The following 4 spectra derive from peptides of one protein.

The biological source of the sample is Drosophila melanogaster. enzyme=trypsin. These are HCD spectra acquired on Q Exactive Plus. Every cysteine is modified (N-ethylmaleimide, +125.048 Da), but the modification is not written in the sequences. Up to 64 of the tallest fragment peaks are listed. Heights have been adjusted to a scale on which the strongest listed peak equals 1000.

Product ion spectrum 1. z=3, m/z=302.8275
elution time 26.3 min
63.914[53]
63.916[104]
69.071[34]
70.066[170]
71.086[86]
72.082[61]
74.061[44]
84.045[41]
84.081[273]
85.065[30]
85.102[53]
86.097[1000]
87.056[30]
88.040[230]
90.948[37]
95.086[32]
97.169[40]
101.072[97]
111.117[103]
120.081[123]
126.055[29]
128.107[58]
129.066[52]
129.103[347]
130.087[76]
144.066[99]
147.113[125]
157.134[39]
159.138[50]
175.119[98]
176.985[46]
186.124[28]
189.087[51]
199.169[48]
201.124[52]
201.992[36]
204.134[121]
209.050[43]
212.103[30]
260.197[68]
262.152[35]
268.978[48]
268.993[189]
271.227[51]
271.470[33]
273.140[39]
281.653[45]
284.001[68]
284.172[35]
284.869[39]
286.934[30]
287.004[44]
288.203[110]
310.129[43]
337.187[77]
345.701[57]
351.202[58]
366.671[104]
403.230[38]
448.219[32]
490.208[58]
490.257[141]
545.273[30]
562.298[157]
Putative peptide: DTKPNFGK
Chance of being right: 0.99
Annotation: immonium P at 70.066; y1^2 at 74.061; immonium K-NH3 at 84.081; immonium N at 87.056; a1 at 88.040; immonium F at 120.081; y1-H2O at 129.103; y1-NH3 at 130.087; y1 at 147.113; y2-H2O at 186.124; a2 at 189.087; y2 at 204.134; y5-NH3^2 at 273.140; y5^2 at 281.653; y6-NH3^2 at 337.187; y6^2 at 345.701; y3 at 351.202; y4-NH3 at 448.219; y5-NH3 at 545.273; y5 at 562.298

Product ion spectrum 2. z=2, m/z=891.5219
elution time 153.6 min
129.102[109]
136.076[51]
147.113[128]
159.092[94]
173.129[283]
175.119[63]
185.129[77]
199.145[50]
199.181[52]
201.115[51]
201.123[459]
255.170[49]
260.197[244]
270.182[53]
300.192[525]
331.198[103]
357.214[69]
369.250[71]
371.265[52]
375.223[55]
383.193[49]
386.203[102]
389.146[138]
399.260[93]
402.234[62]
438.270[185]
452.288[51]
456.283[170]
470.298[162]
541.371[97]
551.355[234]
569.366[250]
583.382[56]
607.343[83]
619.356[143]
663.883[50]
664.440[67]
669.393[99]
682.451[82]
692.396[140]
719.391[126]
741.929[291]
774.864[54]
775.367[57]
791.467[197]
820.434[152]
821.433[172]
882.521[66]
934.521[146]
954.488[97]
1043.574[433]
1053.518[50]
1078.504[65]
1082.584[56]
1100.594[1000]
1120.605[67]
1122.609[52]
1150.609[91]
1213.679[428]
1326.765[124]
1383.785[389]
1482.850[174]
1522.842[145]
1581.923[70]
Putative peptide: TVVVGLIGPNITKDDLK
Chance of being right: 0.99
Annotation: y1-H2O at 129.102; y1 at 147.113; a2 at 173.129; internal VV at 199.145; b2 at 201.123; y2 at 260.197; internal VGL at 270.182; b3 at 300.192; y3-H2O at 357.214; internal VVGL at 369.250; a4 at 371.265; y3 at 375.223; b4 at 399.260; b5-H2O at 438.270; b5 at 456.283; a6 at 541.371; b6-H2O at 551.355; b6 at 569.366; y11^2 at 607.343; y12^2 at 663.883; b7-H2O at 664.440; b7 at 682.451; y13^2 at 692.396; y6 at 719.391; y14^2 at 741.929; y15^2 at 791.467; precursor-H2O^2 at 882.521; y9 at 1043.574; y10-H2O at 1082.584; y10 at 1100.594; y11 at 1213.679; y12 at 1326.765; y13 at 1383.785; y14 at 1482.850; b15 at 1522.842; y15 at 1581.923

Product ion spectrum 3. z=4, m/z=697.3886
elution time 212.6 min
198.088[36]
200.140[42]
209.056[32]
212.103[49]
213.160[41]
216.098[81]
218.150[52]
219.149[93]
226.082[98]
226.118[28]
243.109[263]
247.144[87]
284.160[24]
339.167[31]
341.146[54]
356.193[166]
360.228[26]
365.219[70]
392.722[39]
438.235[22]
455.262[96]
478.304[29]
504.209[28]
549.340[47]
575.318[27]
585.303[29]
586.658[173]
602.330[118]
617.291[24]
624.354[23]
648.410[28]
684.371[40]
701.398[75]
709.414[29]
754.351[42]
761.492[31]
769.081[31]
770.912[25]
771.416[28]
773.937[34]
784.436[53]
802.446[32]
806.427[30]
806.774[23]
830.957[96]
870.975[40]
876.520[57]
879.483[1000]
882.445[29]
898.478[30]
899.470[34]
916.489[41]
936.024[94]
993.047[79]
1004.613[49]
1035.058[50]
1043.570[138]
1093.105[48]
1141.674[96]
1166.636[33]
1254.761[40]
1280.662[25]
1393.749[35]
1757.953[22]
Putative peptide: NQIVFVTNLPNEYLHKDLVALFAK
Chance of being right: 0.99
Annotation: internal TN-H2O at 198.088; y2-H2O at 200.140; internal PN at 212.103; internal IV at 213.160; internal TN at 216.098; y2 at 218.150; internal VF-CO at 219.149; b2-NH3 at 226.082; b2 at 243.109; internal VF at 247.144; b3-NH3 at 339.167; internal PNE at 341.146; b3 at 356.193; internal IVF at 360.228; y3 at 365.219; b4-NH3 at 438.235; b4 at 455.262; y4 at 478.304; internal PNEY at 504.209; y5 at 549.340; b5-NH3 at 585.303; y15^3 at 586.658; b5 at 602.330; internal PNEYL at 617.291; y16^3 at 624.354; y6 at 648.410; b6-NH3 at 684.371; b6 at 701.398; y12^2 at 709.414; internal PNEYLH at 754.351; y7 at 761.492; y13^2 at 773.937; b7-H2O at 784.436; b7 at 802.446; y14^2 at 830.957; y15-NH3^2 at 870.975; y8 at 876.520; y15^2 at 879.483; b8-H2O at 898.478; b8-NH3 at 899.470; b8 at 916.489; y16^2 at 936.024; y17^2 at 993.047; y9 at 1004.613; y18-NH3^2 at 1035.058; y18^2 at 1043.570; y19^2 at 1093.105; y10 at 1141.674; y20^2 at 1166.636; y11 at 1254.761; y15 at 1757.953

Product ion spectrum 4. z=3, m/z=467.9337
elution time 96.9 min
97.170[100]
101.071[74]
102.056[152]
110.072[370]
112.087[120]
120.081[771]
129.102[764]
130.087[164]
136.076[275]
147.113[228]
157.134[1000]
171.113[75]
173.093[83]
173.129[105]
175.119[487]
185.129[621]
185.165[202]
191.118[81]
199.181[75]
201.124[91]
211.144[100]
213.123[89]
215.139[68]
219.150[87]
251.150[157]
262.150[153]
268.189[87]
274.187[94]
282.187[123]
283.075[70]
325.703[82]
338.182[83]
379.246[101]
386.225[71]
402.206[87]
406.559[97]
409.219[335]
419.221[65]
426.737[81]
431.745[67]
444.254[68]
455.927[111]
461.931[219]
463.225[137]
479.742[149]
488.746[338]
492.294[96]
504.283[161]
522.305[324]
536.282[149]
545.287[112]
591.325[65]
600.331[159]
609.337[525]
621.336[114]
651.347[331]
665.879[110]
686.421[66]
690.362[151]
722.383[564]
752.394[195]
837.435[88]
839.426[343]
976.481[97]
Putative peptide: ALKLHSTELFSR
Chance of being right: 0.99
Annotation: immonium E at 102.056; immonium H at 110.072; immonium R-NH3 at 112.087; immonium F at 120.081; a2 at 157.134; y1 at 175.119; b2 at 185.129; internal LH at 251.150; y2 at 262.150; b5^2 at 282.187; b6^2 at 325.703; internal LHS at 338.182; internal KLH at 379.246; y10^3 at 406.559; y3 at 409.219; b8-H2O^2 at 431.745; y11^3 at 444.254; precursor-H2O^3 at 461.931; y8-H2O^2 at 479.742; y8^2 at 488.746; y4 at 522.305; y9-H2O^2 at 536.282; y9^2 at 545.287; y10-H2O^2 at 600.331; y10^2 at 609.337; y5 at 651.347; y11^2 at 665.879; y6 at 752.394; y7 at 839.426; y8 at 976.481

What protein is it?
DNA-binding protein modulo (mod, P13469).

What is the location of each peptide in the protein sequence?
NQIVFVTNLPNEYLHKDLVALFAK (174-197), TVVVGLIGPNITKDDLK (259-275), ALKLHSTELFSR (311-322), DTKPNFGK (513-520).

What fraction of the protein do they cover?
Residues covered: 61; residues in the protein: 542; coverage: 11%.